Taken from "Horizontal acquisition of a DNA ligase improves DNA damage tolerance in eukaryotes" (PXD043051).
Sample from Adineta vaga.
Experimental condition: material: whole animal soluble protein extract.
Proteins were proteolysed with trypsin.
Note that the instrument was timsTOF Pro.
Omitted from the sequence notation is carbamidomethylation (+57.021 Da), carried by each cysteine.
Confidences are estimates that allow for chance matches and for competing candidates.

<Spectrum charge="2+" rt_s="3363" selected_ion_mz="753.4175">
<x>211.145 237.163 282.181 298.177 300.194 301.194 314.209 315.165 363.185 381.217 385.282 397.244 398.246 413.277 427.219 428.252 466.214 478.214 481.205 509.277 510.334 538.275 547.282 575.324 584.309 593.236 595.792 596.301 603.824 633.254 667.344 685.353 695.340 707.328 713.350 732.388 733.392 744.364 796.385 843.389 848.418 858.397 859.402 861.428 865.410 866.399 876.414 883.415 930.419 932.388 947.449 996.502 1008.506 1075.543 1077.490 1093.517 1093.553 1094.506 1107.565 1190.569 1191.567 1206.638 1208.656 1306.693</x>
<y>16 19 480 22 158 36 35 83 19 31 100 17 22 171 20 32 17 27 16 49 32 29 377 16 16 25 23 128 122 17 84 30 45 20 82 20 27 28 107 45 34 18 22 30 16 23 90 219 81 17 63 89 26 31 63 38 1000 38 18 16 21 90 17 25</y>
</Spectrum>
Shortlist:
* VTVIPLSEASQYAK, 99%
Chemical formula: C68H112N16O22; Share of listed intensity explained: 73%; Backbone bonds with an ion: 9 of 13; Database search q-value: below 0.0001; Precursor neutral mass: 1504.820 Da; Residues the ladder does not order: V1-V3, Y12-K14
Labelled peaks: y3 381.22, y4 509.28, y5 596.30, y6 667.34, y7 796.39, y8 883.42, y9 996.50, y10 1093.55, y10^2 547.28, y11 1206.64, y11^2 603.82, b3 300.19, b4 413.28, b5 510.33, y8-H2O 865.41, y8-NH3 866.40, y10-H2O 1075.54, y10-H2O^2 538.28, b3-H2O 282.18, a4 385.28, int IP 211.15, int PLS 298.18, int TVI 314.21, int PLSE 427.22
Probably co-isolated: AVVQVFEGTAGIDAK, 2+, precursor 752.91. Ions: y8 732.39, y9 861.43, y10 1008.51, y11 1107.57